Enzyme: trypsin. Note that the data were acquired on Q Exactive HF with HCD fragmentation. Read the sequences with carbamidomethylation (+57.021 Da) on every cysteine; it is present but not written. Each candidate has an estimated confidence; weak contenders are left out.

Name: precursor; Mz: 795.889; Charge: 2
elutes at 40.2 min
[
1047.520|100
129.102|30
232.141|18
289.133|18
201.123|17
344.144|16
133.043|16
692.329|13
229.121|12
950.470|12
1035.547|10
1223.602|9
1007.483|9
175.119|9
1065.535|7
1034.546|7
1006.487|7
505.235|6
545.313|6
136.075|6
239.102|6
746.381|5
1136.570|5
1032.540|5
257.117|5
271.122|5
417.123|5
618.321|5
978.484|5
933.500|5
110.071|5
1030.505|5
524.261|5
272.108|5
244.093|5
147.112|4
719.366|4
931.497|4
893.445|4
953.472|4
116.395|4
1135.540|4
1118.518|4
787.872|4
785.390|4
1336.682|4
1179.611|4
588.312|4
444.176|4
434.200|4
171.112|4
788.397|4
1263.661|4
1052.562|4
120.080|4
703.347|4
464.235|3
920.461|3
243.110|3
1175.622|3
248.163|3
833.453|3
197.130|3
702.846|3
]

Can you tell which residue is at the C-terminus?
Lysine, i.e. K.

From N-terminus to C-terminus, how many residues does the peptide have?
The peptide has 14 residues.

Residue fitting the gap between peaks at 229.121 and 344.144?
That is a gap of 115.023, so it matches aspartate (D) (residue mass 115.027).

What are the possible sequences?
{"DLDLQSNLPMSETK": "secure, 99%"}

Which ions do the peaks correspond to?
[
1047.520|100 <unknown>
129.102|30 <y1-H2O>
232.141|18 <unknown>
289.133|18 <unknown>
201.123|17 <a2>
344.144|16 <b3>
133.043|16 <unknown>
692.329|13 <y6>
229.121|12 <b2>
950.470|12 <unknown>
1035.547|10 <unknown>
1223.602|9 <unknown>
1007.483|9 <unknown>
175.119|9 <unknown>
1065.535|7 <unknown>
1034.546|7 <unknown>
1006.487|7 <y9>
505.235|6 <unknown>
545.313|6 <unknown>
136.075|6 <unknown>
239.102|6 <unknown>
746.381|5 <unknown>
1136.570|5 <unknown>
1032.540|5 <unknown>
257.117|5 <unknown>
271.122|5 <unknown>
417.123|5 <unknown>
618.321|5 <unknown>
978.484|5 <b9-H2O>
933.500|5 <unknown>
110.071|5 <unknown>
1030.505|5 <unknown>
524.261|5 <unknown>
272.108|5 <unknown>
244.093|5 <unknown>
147.112|4 <y1>
719.366|4 <unknown>
931.497|4 <unknown>
893.445|4 <unknown>
953.472|4 <unknown>
116.395|4 <unknown>
1135.540|4 <unknown>
1118.518|4 <unknown>
787.872|4 <unknown>
785.390|4 <unknown>
1336.682|4 <unknown>
1179.611|4 <unknown>
588.312|4 <unknown>
444.176|4 <unknown>
434.200|4 <unknown>
171.112|4 <unknown>
788.397|4 <y7-NH3>
1263.661|4 <unknown>
1052.562|4 <unknown>
120.080|4 <unknown>
703.347|4 <unknown>
464.235|3 <y4>
920.461|3 <unknown>
243.110|3 <unknown>
1175.622|3 <unknown>
248.163|3 <y2>
833.453|3 <unknown>
197.130|3 <unknown>
702.846|3 <unknown>
]

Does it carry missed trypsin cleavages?
Count: 0.

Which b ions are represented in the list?
b2 and b3.